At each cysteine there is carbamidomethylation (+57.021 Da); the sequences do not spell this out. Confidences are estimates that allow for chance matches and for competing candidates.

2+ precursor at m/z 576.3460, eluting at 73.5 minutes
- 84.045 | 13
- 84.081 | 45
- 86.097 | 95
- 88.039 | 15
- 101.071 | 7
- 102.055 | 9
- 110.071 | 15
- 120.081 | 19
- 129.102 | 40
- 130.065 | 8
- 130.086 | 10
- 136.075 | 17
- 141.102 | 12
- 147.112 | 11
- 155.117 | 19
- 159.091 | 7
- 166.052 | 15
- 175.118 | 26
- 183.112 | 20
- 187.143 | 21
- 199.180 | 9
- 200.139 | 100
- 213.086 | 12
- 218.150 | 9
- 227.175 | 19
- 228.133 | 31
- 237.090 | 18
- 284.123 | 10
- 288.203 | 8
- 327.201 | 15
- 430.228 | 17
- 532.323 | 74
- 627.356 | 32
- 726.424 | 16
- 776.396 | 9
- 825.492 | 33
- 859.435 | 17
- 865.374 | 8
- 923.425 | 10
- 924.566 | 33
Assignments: 84.045 -> immonium Q-NH3, 86.097 -> immonium L/I, 101.071 -> immonium Q, 175.118 -> y1, 200.139 -> a2, 228.133 -> b2, 327.201 -> b3, 627.356 -> y5, 726.424 -> y6, 825.492 -> y7, 924.566 -> y8
ID: NIVVVPNIQR
Certainty: 0.98
Modified residues: none
Molecular formula: C51H90N16O14
Mass error: -4.2 ppm
Matched intensity: 44%
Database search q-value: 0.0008

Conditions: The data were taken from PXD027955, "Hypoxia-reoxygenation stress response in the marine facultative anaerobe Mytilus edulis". Source organism: Mytilus edulis. Proteins were cut into peptides with trypsin. Data were collected on Q Exactive.